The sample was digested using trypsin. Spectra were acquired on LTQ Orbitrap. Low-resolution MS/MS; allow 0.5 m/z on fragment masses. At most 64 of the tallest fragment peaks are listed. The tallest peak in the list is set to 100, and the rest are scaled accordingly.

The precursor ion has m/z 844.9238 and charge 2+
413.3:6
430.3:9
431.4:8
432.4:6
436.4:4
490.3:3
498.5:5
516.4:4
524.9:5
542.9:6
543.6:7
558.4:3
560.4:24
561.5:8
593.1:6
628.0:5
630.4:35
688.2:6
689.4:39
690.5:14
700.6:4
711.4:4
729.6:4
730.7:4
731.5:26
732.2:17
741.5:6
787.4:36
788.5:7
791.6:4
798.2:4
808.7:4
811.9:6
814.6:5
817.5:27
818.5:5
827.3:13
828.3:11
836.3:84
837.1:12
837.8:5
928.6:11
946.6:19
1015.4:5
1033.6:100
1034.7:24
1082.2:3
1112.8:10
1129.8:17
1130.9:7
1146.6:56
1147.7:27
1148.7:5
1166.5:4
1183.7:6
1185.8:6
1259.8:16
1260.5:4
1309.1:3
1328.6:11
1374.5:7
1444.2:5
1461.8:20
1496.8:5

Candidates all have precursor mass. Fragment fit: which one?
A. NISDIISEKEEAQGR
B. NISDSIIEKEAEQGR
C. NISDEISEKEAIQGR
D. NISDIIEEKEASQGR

A

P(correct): 99%
Identified fragments:
1033.6	y9
836.3	parent-18(2+)
1146.6	y10
689.4	y6
630.4	y11(2+)
1147.7	y10 M+1
817.5	y7
731.5	y13(2+)
560.4	y5
1034.7	y9 M+1
1461.8	y13
946.6	y8
1129.8	b10
1259.8	y11
690.5	y6 M+1
928.6	y8-18
1112.8	b10-17
430.3	b4
561.5	y5 M+1
1130.9	b10 M+1
818.5	y7 M+1
1496.8	b14-18